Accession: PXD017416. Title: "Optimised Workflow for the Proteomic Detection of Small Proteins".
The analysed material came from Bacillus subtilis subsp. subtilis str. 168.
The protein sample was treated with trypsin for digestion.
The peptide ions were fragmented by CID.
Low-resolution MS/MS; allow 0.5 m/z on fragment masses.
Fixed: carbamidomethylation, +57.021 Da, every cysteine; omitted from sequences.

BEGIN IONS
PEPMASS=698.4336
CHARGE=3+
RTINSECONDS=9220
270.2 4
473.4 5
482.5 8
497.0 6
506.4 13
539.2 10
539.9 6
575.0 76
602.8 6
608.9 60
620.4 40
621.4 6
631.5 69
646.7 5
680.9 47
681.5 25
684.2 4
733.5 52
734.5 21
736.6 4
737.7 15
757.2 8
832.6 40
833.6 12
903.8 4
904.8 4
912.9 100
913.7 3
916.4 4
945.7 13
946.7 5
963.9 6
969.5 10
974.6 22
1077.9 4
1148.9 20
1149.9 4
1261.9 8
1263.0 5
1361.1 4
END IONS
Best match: (+43.01)-LLPTLLLRNALVLNPYVK, 0.60; something else, 0.40
Annotation: {"b2": 270.2, "b8++": 482.5, "y4": 506.4, "b9++": 539.2, "b10++": 575.0, "y16+++": 608.9, "y5": 620.4, "y5 isotope": 621.4, "b11++": 631.5, "y17+++": 646.7, "b12++": 680.9, "y6": 733.5, "y6 isotope": 734.5, "b13++": 737.7, "y13++": 757.2, "y7": 832.6, "y7 isotope": 833.6, "y16-H2O++": 903.8, "y16++": 912.9, "y8": 945.7, "b8": 963.9, "y17++": 969.5, "b17++": 974.6, "b9": 1077.9, "b10": 1148.9, "b10 isotope": 1149.9, "b11": 1261.9, "b11 isotope": 1263.0, "b12": 1361.1}